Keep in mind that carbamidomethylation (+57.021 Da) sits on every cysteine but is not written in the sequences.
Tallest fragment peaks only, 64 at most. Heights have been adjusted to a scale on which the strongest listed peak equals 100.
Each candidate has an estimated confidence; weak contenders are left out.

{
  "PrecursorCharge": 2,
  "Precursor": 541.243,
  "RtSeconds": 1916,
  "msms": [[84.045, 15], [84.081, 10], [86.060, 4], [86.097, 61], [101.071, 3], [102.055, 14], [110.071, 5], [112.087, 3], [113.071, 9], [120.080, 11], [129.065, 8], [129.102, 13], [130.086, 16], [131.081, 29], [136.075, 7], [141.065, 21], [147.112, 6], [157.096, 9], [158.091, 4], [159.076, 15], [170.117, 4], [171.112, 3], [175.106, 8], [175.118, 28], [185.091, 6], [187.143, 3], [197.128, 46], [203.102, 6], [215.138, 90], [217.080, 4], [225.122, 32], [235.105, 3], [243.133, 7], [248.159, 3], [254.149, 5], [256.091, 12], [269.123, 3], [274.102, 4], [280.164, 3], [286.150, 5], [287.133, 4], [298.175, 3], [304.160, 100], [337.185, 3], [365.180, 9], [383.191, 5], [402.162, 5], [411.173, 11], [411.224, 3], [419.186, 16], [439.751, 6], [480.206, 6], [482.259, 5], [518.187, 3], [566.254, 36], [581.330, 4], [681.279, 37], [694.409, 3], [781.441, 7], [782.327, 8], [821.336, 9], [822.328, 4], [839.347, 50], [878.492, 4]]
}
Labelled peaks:
175.118,y1 +R
304.160,y2 +E
419.186,y3 +D
566.254,y4 +F
681.279,y5 +D
782.327,y6 +T
839.347,y7 +G
243.133,b2 +EL
158.091,y1-NH3
286.150,y2-H2O
287.133,y2-NH3
402.162,y3-NH3
821.336,y7-H2O
822.328,y7-NH3
411.173,y7-H2O 2+
225.122,b2-H2O
383.191,b4-H2O
102.055,a1
215.138,a2
131.081,internal-GT-CO
141.065,internal-GT-H2O
159.076,internal-GT
171.112,internal-LG
217.080,internal-TD
256.091,internal-GTD-H2O
274.102,internal-GTD
84.045,immonium E-H2O
86.097,immonium L/I
112.087,immonium R-NH3
120.080,immonium F
Best match: ELGTDFDER
Confidence in the match: firm, 99%
Modified residues: none; Intensity explained: 73%; Cleavages seen: 7 of 8; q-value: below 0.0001; Observed mass: 1080.471 Da
Another precursor seems to contribute: TTPSIVAYTK/2 at m/z 540.80, with y1 147.112, b2 203.102, y2 248.159, y3 411.224, y4 482.259, y5 581.330, y6 694.409, y7 781.441, y8 878.492

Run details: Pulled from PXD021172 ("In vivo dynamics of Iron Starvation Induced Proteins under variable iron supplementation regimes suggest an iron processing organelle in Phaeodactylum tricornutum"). In terms of species, the sample is from Phaeodactylum tricornutum. Sample details: material: cells. Digestion: trypsin. Instrument: Q Exactive Plus.